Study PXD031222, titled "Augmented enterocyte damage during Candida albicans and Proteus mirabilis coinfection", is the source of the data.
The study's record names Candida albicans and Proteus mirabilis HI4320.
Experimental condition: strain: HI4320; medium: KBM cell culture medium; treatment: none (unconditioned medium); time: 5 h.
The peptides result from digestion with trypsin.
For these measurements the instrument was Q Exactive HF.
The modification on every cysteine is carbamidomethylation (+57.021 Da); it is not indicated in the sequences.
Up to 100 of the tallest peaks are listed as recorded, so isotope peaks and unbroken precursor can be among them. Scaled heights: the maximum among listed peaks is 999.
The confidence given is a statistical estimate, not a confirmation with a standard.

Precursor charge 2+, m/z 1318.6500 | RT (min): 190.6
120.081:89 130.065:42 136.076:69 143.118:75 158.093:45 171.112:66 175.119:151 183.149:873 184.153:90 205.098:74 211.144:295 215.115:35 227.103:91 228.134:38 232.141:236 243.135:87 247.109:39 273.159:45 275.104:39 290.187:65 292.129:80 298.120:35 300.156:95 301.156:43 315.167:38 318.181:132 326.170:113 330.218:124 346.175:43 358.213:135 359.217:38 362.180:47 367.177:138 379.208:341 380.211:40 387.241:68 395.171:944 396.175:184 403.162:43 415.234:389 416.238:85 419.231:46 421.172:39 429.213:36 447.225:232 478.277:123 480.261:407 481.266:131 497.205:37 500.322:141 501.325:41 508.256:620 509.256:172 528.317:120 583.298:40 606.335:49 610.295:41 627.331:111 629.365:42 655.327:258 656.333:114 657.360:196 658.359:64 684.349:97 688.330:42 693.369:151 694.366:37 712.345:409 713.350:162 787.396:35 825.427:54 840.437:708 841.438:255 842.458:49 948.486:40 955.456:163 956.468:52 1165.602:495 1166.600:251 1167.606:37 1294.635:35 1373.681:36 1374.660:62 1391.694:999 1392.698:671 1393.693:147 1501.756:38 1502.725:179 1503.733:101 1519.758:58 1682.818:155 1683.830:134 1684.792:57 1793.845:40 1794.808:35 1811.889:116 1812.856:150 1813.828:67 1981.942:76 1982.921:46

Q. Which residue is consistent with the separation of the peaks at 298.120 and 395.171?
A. Observed difference: 97.051. Matching residue: proline (P). Residue mass: 97.053.

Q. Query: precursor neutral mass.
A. Evaluating 2 × (m/z − 1.00728) gives 2635.285 Da.

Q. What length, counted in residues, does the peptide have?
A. A total of 22 residues.

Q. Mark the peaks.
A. F immonium = 120.081, Y immonium = 136.076, internal GI-CO = 143.118, y1-NH3 = 158.093, internal GI = 171.112, y1 = 175.119, internal PI-CO = 183.149, internal PI-CO isotope = 184.153, internal FG = 205.098, internal PI = 211.144, y2-NH3 = 215.115, internal PE = 227.103, internal QV = 228.134, y2 = 232.141, internal IE = 243.135, internal YQ = 292.129, b2 = 298.120, internal GIE = 300.156, internal GIE isotope = 301.156, internal SQV = 315.167, internal IFG = 318.181, internal PID = 326.170, internal PIF = 358.213, internal PIF isotope = 359.217, y3-NH3 = 362.180, a3 = 367.177, y3 = 379.208, y3 isotope = 380.211, b3 = 395.171, b3 isotope = 396.175, internal EYQ-H2O = 403.162, internal PIFG = 415.234, internal PIFG isotope = 416.238, internal EYQ = 421.172, internal FGIE = 447.225, y4 = 478.277, a4 = 480.261, a4 isotope = 481.266, b4 = 508.256, b4 isotope = 509.256, internal PIFGI = 528.317, y5 = 606.335, a5 = 627.331, b5 = 655.327, b5 isotope = 656.333, internal PIFGIE = 657.360, internal PIFGIE isotope = 658.359, a6 = 684.349, internal PIDFSQ = 688.330, y6 = 693.369, y6 isotope = 694.366, b6 = 712.345, b6 isotope = 713.350, b7 = 825.427, y7 = 840.437, y7 isotope = 841.438, y8 = 955.456, y10 = 1165.602, y10 isotope = 1166.600, y10 2nd isotope = 1167.606, y11 = 1294.635, y12-H2O = 1373.681, y12-NH3 = 1374.660, y12 = 1391.694, y12 isotope = 1392.698, y12 2nd isotope = 1393.693, y13-H2O = 1501.756, y13-NH3 = 1502.725, y13-NH3 isotope = 1503.733, y13 = 1519.758, y14 = 1682.818, y14 isotope = 1683.830, y15-H2O = 1793.845

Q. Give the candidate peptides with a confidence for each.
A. {"[-17.0265]-QWPIFGIEYQPEPIDFSQVFGR": "99%"}

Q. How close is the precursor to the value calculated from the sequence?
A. Calculated m/z: 1318.6446; error: +4.1 ppm.

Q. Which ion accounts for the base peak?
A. m/z 1391.694 = y12; the last 12 residues (PEPIDFSQVFGR), charge 1+.

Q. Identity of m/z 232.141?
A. That's y2 at m/z 232.141, in other words the last 2 residues (GR), charge 1+.